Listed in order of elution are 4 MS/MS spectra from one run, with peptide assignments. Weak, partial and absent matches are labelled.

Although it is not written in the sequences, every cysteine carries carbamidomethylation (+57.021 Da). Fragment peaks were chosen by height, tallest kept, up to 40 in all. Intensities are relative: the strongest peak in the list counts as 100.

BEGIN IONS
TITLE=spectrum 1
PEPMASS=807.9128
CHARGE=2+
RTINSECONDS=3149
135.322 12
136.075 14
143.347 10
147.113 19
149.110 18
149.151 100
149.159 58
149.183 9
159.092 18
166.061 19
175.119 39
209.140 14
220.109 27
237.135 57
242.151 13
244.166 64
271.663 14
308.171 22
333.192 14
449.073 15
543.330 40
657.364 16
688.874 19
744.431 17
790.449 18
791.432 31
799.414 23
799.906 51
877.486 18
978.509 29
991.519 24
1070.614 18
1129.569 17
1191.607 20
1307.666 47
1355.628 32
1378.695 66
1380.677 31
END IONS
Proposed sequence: no peptide assigned
Precursor neutral mass: 1613.811 Da

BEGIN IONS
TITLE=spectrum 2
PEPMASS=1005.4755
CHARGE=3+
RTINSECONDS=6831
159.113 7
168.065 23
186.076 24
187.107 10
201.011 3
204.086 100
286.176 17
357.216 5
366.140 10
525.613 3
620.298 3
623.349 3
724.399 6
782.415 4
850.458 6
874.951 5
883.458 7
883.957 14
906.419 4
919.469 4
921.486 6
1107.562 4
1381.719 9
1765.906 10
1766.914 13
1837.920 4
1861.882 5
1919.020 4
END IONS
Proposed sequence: no reliable match
Precursor neutral mass: 3013.405 Da

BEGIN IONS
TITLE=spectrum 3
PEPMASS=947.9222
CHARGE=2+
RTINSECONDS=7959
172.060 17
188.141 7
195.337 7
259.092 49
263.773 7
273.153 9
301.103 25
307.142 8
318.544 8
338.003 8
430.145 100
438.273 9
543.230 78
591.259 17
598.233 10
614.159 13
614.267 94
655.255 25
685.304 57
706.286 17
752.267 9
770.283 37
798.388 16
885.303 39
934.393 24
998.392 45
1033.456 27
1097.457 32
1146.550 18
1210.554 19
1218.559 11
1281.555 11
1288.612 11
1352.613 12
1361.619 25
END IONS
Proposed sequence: unknown
Precursor neutral mass: 1893.830 Da

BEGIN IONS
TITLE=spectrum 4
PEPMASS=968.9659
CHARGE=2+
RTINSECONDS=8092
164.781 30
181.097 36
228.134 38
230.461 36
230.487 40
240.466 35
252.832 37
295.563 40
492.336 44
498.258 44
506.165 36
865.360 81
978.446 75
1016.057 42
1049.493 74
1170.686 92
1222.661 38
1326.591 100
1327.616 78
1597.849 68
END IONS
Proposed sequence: unidentified
Precursor neutral mass: 1935.917 Da

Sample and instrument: The sample is from Homo sapiens. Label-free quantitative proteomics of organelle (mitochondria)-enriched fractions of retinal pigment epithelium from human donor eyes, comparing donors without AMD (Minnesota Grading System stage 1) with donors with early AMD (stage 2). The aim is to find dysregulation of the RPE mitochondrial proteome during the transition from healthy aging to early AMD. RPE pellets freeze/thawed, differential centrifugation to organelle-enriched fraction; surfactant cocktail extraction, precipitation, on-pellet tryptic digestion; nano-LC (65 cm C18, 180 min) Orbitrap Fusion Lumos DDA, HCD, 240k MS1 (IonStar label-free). Sample details: material: retinal pigment epithelium, organelle-enriched fraction; clinical group: no AMD (Minnesota Grading System stage 1). The digestion used trypsin. Tandem mass spectra were obtained on Orbitrap Fusion Lumos.